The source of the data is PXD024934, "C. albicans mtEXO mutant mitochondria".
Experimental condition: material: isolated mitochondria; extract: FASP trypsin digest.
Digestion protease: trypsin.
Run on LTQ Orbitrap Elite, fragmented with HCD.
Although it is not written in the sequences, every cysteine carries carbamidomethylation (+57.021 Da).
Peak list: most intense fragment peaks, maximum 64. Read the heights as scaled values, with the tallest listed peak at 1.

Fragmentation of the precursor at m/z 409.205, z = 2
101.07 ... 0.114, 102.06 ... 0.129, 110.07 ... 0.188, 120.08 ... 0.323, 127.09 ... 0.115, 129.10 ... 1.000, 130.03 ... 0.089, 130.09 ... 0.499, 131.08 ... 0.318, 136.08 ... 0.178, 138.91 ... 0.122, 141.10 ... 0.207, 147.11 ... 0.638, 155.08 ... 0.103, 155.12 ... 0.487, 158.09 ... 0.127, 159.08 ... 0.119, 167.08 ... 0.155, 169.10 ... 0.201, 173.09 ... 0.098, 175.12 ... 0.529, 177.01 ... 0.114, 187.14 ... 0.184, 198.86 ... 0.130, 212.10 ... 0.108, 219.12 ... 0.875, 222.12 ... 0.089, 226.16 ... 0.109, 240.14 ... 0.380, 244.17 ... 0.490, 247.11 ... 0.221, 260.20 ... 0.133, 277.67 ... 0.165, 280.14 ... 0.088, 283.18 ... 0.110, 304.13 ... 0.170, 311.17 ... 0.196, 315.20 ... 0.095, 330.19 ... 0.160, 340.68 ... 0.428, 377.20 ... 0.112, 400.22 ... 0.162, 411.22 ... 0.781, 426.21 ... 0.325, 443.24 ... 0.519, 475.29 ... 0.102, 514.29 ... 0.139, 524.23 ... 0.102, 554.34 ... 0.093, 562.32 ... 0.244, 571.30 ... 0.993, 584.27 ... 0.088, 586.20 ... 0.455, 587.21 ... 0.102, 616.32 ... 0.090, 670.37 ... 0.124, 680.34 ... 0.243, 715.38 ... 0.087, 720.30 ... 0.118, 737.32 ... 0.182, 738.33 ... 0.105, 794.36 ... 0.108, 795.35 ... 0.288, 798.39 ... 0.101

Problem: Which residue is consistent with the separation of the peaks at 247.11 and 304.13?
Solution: Observed difference: 57.02. Matching residue: glycine (G). Residue mass: 57.02.

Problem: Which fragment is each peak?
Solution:
175.12  y1 +R
443.24  y4 +PGN
222.12  y4++
571.30  y6 +GA
670.37  y7 +V
247.11  b2 +M[+15.9949]V
304.13  b3 +G
158.09  y1-NH3
426.21  y4-NH3
240.14  b3-CH4SO
311.17  b4-CH4SO
219.12  a2
377.20  prec-CH4SO++

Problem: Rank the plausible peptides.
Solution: M[+15.9949]VGAPGNR
Confidence in the match: 99%
Close rivals: nothing close

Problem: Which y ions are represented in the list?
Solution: y1, y4, y6 and y7.

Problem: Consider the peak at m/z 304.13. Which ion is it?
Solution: The peak at m/z 304.13 is assigned to b3, which represents the first 3 residues (MVG), charge 1+.

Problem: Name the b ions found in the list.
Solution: b2 and b3.

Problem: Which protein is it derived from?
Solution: Uncharacterized protein (CAALFM_C108350CA, A0A1D8PEB8), residues 52 to 59.